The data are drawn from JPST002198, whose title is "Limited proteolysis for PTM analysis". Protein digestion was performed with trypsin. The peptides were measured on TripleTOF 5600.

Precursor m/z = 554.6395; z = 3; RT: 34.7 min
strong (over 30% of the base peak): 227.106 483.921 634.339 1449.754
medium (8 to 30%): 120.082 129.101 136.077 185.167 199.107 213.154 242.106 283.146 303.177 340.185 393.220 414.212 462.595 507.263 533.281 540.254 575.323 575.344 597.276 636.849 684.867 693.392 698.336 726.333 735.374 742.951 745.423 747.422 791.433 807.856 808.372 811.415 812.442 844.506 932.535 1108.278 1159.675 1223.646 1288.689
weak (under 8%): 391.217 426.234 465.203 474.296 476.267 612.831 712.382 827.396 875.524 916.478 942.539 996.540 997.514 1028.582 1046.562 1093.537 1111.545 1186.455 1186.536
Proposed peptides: {"VLPELNGKLTGM(+15.99)AFR": 0.99}
Mods: oxidation on M12; Calculated mass: 1660.8971 Da; Cleavages seen: 8 of 14; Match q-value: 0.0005; Protein match: Glyceraldehyde-3-phosphate dehydrogenase A (gapA, P0A9B4); Protein positions: 218-232; Taxon: Escherichia coli; Observed mass: 1660.897 Da; Stretches of unproven order: V1-L2, P3-E4, L5-N6, G7-K8, A13-R15
Matched peaks: 393.220 [y3] | 540.254 [y4] | 597.276 [y5] | 698.336 [y6] | 811.415 [y7] | 996.540 [y9] | 1223.646 [y11] | 1449.754 [y13] | 483.921 [y13+++] | 533.281 [y5-CH4SO] | 1093.537 [y10-NH3] | 1288.689 [y12-CH4SO] | 185.167 [a2] | 340.185 [LPE internal] | 120.082 [immonium F]